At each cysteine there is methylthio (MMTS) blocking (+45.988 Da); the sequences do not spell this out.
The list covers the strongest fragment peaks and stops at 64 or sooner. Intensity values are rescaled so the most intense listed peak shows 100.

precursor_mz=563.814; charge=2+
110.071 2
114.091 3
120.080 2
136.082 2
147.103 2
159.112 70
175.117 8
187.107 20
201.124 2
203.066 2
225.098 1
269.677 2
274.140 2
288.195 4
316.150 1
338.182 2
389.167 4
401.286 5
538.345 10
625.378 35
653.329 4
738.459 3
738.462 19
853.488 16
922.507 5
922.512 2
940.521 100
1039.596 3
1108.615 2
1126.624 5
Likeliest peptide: SVSDISHLIR (confidence 0.99)
Matched intensity: 91%
Cleavages seen: 8 of 9
Source protein: Histone-binding protein N1/N2-like isoform X3 (nasp.S, A0AAD8G5Z1)
Location: 496-505
Neutral mass: 1125.613 Da
Peak assignments:
- 175.117: y(1)+
- 401.286: y(3)+
- 538.345: y(4)+
- 625.378: y(5)+
- 738.462: y(6)+
- 853.488: y(7)+
- 940.521: y(8)+
- 1039.596: y(9)+
- 187.107: b(2)+
- 274.140: b(3)+
- 389.167: b(4)+
- 922.512: y(8)-H2O+
- 159.112: a(2)+
- 1126.624: precursor+
- 201.124: int(IS)
- 203.066: int(SD)
- 225.098: int(SH)
- 316.150: int(SDI)
- 338.182: int(ISH)
- 110.071: imm(H)

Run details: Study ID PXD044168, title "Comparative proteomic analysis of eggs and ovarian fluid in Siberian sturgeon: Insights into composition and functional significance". This one is from Acipenser baerii. Egg proteins extracted in urea/CHAPS lysis buffer; FASP digestion with TCEP/MMTS and trypsin; Evosep One 88 min gradient on C18 AQ column; Orbitrap Exploris 480 data-dependent acquisition, top 40, HCD NCE 30%. Proteins were cut into peptides with trypsin. What were the spectra measured on? Orbitrap Exploris 480.